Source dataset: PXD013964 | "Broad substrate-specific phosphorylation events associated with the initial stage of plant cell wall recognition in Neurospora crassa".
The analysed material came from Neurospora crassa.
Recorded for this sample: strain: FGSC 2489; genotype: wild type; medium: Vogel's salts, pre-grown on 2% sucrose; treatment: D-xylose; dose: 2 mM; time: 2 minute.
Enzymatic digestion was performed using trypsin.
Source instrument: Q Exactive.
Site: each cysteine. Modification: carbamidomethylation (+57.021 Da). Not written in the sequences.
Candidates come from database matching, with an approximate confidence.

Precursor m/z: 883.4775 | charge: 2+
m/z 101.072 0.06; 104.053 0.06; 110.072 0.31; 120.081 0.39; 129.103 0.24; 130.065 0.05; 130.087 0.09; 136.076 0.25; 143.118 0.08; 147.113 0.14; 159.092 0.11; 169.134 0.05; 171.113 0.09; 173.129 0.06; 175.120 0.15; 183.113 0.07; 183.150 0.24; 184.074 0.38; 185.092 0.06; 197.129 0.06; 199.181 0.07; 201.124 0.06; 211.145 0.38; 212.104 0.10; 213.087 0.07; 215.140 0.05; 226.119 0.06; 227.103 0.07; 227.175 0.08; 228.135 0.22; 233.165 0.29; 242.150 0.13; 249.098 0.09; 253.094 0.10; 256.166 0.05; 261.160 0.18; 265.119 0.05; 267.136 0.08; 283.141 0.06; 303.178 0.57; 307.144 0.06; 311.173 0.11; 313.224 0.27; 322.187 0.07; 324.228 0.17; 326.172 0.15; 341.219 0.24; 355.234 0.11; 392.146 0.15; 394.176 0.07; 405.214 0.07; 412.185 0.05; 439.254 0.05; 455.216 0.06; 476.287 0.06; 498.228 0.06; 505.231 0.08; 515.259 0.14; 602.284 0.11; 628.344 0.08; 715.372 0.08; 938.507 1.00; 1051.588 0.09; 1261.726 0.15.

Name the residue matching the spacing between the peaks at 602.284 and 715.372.
The interval measures 113.088 and matches leucine or isoleucine (L/I), residue mass 113.084.

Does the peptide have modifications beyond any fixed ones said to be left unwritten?
No reportable modification.

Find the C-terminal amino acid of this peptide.
Arginine, R.

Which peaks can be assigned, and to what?
- 938.507: y8
- 303.178: y2
- 120.081: imm. F
- 233.165: a2
- 261.160: b2
- 324.228: internal PII
- 1261.726: y11
- 392.146: internal FED
- 326.172: internal DPI
- 175.120: y1
- 515.259: y4
- 311.173: internal PNV
- 602.284: b5
- 1051.588: y9
- 715.372: b6
- 505.231: b4
- 628.344: y5
- 455.216: internal EDPI
- 101.072: imm. Q
- 498.228: y4-NH3
- 439.254: internal DPII

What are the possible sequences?
1. IFEDPIIPNVLPDQR, 99%